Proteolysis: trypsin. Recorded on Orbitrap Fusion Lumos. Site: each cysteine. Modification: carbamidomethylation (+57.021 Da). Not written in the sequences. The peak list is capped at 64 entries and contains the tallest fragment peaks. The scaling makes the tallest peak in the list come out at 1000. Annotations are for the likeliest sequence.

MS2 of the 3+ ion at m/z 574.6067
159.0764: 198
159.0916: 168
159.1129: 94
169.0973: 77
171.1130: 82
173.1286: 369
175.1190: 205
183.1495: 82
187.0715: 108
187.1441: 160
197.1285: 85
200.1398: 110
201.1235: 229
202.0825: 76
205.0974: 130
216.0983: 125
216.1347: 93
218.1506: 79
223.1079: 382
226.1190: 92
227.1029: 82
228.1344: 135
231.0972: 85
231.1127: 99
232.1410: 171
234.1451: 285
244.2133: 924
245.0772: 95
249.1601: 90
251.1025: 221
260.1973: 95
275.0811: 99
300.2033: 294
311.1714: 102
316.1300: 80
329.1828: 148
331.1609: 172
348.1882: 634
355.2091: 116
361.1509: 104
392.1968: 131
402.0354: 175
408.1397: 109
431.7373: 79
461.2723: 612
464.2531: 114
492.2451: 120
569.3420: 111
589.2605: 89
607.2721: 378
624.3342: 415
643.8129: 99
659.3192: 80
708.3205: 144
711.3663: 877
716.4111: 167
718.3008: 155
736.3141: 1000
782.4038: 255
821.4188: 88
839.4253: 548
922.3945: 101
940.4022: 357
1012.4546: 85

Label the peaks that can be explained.
- 234.1451: y2 +SK
- 348.1882: y3 +N
- 461.2723: y4 +I
- 624.3342: y5 +Y
- 711.3663: y6 +S
- 782.4038: y7 +A
- 839.4253: y8 +G
- 200.1398: b2 +KA
- 329.1828: b3 +E
- 492.2451: b4 +Y
- 607.2721: b5 +D
- 736.3141: b6 +E
- 940.4022: b8 +FG
- 216.1347: y2-H2O
- 331.1609: y3-NH3
- 821.4188: y8-H2O
- 311.1714: b3-H2O
- 589.2605: b5-H2O
- 718.3008: b6-H2O
- 922.3945: b8-H2O
- 464.2531: a4
- 708.3205: a6
- 159.0764: AS internal
- 202.0825: NS internal
- 205.0974: FG internal
- 216.0983: GAS internal
- 223.1079: SY-CO internal
- 228.1344: IN internal
- 245.0772: DE internal
- 251.1025: SY internal
- 408.1397: EYD internal

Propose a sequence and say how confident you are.
KAEYDEFGASYINSK
Conf.: high
Could also be: none in contention

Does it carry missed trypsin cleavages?
Missed sites: 1, after K1.

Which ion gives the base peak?
mz=736.3141; ion=b6; description=the first 6 residues (KAEYDE), charge 1+

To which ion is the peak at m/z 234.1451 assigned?
You are looking at y2 at m/z 234.1451, which corresponds to the last 2 residues (SK), charge 1+.

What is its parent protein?
Actin, putative (EHI_163580, C4M3T9), residues 348 to 362 (other genes whose proteins hold it: 1).